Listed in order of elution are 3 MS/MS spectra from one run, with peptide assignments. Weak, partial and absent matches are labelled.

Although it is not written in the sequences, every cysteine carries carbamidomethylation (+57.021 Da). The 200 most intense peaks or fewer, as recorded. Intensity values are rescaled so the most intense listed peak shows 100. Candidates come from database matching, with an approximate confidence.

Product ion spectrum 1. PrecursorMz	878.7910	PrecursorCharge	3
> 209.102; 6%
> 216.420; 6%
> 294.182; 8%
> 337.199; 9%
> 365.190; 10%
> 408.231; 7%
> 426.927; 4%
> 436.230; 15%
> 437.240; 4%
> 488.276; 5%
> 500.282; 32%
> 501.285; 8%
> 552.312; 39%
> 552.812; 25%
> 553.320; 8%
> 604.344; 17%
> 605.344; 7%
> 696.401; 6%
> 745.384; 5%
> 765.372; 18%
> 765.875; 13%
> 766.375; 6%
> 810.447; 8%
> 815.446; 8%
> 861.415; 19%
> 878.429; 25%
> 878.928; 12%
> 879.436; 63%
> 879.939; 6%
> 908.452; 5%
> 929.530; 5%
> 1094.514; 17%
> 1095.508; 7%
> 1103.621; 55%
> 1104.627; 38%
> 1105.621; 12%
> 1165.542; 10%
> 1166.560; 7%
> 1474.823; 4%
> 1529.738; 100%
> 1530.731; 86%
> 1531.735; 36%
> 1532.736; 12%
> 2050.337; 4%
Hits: unknown

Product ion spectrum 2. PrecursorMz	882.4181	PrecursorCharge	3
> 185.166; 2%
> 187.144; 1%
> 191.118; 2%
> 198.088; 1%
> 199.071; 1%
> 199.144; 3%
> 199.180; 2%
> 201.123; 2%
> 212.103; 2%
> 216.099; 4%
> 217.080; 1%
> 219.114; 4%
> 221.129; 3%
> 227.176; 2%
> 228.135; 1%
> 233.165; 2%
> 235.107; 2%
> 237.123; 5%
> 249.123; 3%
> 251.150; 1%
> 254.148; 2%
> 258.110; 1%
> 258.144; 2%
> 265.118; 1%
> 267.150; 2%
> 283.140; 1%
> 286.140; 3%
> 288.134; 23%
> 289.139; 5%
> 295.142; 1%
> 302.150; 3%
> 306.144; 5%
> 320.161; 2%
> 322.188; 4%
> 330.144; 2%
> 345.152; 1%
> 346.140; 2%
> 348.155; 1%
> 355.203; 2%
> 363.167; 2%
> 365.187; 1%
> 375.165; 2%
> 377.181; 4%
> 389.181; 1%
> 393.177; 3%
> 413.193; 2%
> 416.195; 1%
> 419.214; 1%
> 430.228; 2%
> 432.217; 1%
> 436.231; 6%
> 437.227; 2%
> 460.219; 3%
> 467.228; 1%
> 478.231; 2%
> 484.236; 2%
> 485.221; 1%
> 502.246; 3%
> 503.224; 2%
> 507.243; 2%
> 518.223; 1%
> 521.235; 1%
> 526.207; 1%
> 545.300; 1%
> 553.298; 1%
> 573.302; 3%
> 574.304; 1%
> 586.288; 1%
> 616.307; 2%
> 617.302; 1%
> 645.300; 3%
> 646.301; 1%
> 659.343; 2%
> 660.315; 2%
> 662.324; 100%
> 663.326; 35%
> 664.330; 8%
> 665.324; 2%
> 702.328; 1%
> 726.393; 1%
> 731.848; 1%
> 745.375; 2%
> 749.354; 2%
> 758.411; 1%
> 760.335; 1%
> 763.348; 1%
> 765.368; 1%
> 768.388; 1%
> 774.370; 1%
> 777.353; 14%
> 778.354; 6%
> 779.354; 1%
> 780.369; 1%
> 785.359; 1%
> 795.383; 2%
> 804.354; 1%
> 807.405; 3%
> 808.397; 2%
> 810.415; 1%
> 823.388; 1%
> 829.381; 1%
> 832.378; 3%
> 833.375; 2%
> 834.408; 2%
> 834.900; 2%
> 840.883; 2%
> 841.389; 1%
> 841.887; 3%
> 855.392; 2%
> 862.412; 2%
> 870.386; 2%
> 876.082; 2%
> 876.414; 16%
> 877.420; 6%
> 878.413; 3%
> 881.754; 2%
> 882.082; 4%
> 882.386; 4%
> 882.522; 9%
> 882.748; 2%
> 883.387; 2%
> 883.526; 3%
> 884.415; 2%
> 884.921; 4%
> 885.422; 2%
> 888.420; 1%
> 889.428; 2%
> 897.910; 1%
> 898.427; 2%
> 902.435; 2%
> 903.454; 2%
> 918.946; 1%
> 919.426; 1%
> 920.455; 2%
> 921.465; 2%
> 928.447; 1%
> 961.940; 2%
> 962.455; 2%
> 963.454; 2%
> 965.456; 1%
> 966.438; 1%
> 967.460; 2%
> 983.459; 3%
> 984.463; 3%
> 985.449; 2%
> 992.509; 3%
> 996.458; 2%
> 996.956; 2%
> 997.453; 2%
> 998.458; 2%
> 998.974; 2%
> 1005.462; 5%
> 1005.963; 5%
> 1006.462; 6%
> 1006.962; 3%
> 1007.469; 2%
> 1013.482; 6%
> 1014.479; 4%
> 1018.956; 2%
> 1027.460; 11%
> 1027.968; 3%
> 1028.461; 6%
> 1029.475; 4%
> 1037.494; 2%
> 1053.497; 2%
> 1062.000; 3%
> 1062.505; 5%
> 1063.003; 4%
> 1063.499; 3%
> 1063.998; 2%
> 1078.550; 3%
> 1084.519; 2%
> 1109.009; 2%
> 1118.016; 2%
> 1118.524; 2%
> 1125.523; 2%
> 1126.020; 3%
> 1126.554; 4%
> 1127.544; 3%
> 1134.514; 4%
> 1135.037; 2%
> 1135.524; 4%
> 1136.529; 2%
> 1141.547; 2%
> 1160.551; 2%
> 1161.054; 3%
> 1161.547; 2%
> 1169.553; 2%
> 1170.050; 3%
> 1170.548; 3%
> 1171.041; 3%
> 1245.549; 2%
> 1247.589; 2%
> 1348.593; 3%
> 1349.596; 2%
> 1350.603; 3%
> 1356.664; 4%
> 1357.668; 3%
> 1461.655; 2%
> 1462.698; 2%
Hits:
1. GTFSQLSELH(+15.99)CDKLHVDPENFR [0.70]
Identified fragments: y5 662.324; y5 13C 663.326; b3-H2O 288.134; y7 876.414; y6 777.353; y5 13C2 664.330; y7 13C 877.420; y6 13C 778.354; y8 1013.482; y3 436.231; b3 306.144; b3-H2O 13C 289.139; y2 322.188; y8 13C 1014.479; y9 1126.554; int(SQ) 216.099; b17-H2O 2+ 983.459; y13 2+ 841.887; b4 393.177; y5-NH3 645.300; b8-H2O 832.378; int(TF) 249.123; int(TF-CO) 221.129; y18-H2O 2+ 13C 1118.524; y8-NH3 996.458; y18-H2O 2+ 1118.016; b6-H2O 616.307; int(FSQ) 363.167; b4-H2O 375.165; y8 2+ 507.243; int(FS) 235.107; y8-NH3 13C 997.453; b5-H2O 503.224; y8-NH3 13C2 998.458; b8-H2O 13C 833.375; int(LS) 201.123; y14 2+ 898.427; y14-H2O 2+ 889.428; int(LH) 251.150; y6 13C2 779.354; y4 2+ 283.140; b6-NH3 617.302; int(FSQ-H2O) 345.152; y6 2+ 389.181; int(SQ-H2O) 198.088; y5-NH3 13C 646.301; b13 2+ 760.335; y12 2+ 765.368; b5 521.235; int(SE) 217.080; int(SE-H2O) 199.071

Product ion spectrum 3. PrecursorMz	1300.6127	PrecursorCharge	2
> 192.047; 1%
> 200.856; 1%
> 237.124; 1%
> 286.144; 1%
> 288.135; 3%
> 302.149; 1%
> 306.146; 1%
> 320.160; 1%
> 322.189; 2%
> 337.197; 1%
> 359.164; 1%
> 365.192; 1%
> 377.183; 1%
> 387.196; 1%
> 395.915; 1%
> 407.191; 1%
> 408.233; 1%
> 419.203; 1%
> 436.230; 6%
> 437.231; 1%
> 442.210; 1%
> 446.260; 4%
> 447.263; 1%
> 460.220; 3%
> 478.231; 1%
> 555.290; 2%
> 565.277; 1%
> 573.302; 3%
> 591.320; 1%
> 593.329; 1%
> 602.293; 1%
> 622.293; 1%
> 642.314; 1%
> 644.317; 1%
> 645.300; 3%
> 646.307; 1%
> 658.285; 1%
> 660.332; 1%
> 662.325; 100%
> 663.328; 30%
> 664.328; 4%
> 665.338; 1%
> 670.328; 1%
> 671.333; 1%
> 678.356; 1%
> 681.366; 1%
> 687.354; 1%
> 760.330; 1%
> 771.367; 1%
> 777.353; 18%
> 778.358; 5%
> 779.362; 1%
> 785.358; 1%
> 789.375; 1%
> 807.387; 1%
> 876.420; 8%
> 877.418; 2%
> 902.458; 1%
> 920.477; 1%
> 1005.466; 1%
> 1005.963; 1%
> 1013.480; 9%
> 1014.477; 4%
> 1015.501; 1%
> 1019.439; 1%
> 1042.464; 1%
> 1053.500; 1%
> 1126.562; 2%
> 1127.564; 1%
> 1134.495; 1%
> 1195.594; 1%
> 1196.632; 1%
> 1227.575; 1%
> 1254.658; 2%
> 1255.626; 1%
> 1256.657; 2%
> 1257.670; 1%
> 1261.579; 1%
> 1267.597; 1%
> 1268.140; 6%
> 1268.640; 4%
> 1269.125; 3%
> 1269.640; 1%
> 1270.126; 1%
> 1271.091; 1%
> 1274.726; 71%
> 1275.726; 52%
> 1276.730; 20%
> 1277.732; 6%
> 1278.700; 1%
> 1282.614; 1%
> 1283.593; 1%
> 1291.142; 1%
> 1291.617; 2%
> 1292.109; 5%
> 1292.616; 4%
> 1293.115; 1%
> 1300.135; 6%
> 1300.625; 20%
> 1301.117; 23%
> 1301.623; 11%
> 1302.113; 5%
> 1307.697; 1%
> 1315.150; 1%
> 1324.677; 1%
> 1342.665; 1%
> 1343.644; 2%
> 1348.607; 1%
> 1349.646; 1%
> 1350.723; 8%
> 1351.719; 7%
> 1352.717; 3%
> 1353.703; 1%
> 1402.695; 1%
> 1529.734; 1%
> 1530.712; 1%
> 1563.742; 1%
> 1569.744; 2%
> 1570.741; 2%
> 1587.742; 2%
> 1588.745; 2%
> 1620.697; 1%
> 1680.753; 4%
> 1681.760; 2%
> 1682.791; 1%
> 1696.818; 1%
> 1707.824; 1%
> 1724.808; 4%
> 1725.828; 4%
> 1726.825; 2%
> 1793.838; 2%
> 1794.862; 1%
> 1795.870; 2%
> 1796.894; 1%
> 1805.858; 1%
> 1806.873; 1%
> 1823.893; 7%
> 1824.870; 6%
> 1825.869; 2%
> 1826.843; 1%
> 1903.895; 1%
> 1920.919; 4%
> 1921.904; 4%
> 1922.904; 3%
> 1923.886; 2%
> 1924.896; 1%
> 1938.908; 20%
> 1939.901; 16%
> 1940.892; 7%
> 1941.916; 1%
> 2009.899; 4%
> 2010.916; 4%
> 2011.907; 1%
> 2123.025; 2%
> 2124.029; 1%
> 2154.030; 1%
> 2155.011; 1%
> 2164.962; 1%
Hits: unidentified

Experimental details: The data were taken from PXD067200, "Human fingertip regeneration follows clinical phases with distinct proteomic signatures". Source organism: Homo sapiens. Human fingertip amputations were treated with a silicone finger cap with a reservoir from which wound fluid was collected at regular intervals during regeneration. Wound fluid proteomes were profiled by gel-based LC-MS/MS to characterize four clinically defined regeneration phases (coagulation, hypergranulation, proliferation, epithelialization). Each wound fluid sample was separated on a gel and cut into several regions that were measured separately. The sample: material: wound fluid; clinical group: fingertip amputation wound; treatment: silicone finger cap. Proteins were subjected to digestion with trypsin. The measurements were made on Q Exactive HF.